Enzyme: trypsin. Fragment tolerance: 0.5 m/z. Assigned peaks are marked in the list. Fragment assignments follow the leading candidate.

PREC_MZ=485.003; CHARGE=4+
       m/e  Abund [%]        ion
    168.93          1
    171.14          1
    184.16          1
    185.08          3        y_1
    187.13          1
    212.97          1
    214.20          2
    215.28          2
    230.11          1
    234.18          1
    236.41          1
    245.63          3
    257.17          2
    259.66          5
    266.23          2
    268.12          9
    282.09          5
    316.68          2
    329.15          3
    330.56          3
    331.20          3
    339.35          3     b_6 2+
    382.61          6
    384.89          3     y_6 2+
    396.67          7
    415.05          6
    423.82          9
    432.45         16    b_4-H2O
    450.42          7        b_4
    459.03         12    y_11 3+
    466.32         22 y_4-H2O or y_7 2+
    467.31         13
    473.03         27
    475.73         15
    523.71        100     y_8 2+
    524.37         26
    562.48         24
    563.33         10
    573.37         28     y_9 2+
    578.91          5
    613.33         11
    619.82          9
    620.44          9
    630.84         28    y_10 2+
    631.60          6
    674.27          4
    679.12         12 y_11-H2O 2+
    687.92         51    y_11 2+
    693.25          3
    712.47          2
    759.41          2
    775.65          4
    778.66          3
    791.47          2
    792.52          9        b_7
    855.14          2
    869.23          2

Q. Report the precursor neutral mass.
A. Evaluating 4 × (m/z − 1.00728) gives 1935.983 Da.

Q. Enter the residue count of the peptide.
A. Its length is 16 residues.

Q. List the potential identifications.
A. VK[Label:13C(6)15N(2)]DVINDVDYFHALDR[Label:13C(6)15N(4)]
Confidence in the match: 99%

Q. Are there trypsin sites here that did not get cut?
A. Zero.

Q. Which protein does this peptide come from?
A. Pyridoxal phosphate homeostasis protein (NWMN_1098, A0A0H3K8A7), residues 84 to 99.

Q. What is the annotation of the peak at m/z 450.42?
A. At m/z 450.42 the ion is b_4, which denotes the first 4 residues (VKDV), charge 1+.

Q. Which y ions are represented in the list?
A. y1, y6, y8, y9, y10 and y11.